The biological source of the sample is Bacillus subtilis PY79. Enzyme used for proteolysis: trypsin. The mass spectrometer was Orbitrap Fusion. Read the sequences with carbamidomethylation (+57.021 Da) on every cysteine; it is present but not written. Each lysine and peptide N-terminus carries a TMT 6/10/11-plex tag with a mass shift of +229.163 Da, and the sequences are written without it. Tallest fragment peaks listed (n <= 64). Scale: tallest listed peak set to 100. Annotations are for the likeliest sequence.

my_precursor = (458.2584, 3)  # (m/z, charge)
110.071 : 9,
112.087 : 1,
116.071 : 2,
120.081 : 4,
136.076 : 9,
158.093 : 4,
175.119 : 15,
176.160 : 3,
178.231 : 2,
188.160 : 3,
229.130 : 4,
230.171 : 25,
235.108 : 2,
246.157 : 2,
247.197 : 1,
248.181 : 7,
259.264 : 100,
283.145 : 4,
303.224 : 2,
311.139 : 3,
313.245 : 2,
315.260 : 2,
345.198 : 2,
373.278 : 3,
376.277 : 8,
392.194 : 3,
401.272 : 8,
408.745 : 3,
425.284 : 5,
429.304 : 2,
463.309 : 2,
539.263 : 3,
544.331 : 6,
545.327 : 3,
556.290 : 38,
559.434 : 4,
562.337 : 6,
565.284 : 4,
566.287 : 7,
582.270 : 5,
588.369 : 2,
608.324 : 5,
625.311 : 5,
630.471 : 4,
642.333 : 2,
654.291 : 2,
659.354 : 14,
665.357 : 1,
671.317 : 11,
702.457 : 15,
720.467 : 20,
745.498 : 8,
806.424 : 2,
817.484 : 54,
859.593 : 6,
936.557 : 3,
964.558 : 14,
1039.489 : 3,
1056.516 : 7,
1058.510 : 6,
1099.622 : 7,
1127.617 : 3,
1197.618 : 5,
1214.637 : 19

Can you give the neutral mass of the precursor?
Computed: 1371.753 Da. Method: (m/z − 1.00728) × 3.

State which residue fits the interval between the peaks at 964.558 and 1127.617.
Gap: 163.059 | Match: tyrosine (Y) | Residue mass: 163.063

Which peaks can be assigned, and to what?
175.12 y(1) +R
246.16 y(2) +A
556.29 y(4) +FY
671.32 y(5) +N[Deamidated]
702.46 b(2) +KD
817.48 b(3) +N[Deamidated]
964.56 b(4) +F
1127.62 b(5) +Y
158.09 y(1)-NH3
229.13 y(2)-NH3
392.19 y(3)-NH3
539.26 y(4)-NH3
654.29 y(5)-NH3
559.43 a(1)
936.56 a(4)
1099.62 a(5)
112.09 imm. R-NH3
120.08 imm. F
136.08 imm. Y
230.17 whole tag

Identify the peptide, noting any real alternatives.
KDN[Deamidated]FYAR (99%)